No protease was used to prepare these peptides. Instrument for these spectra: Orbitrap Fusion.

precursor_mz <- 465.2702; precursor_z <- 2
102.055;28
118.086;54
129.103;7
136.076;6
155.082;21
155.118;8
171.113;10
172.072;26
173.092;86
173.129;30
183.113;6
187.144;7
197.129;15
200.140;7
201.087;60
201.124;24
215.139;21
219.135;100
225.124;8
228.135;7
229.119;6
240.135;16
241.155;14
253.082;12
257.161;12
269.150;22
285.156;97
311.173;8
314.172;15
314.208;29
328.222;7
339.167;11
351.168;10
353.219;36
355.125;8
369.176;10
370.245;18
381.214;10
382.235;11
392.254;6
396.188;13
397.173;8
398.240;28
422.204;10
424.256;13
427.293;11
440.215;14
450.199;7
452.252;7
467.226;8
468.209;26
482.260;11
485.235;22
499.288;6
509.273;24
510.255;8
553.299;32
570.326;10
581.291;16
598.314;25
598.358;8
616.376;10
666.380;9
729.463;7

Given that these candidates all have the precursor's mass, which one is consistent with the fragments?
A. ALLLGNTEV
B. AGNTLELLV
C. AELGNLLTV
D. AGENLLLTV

Candidate C. The matched b and y ions number 1 for A, 1 for B, 8 for C and 4 for D.

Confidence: near certain, 99%
Fragment ions:
ion	m/z
imm(E)	102.06
y1+	118.09
LG internal	171.11
GN internal	172.07
a2+	173.09
LT-CO internal	187.14
LT-H2O internal	197.13
NL-CO internal	200.14
b2+	201.09
y2-H2O+	201.12
LT internal	215.14
y2+	219.14
NL internal	228.14
LGN internal	285.16
b3+	314.17
y3-H2O+	314.21
LLT internal	328.22
LGNL internal	398.24
y4-H2O+	427.29
b5-H2O+	467.23
b5-NH3+	468.21
b5+	485.24
a6+	570.33
b6-NH3+	581.29
b6+	598.31
y6-H2O+	598.36
y6+	616.38
y7+	729.46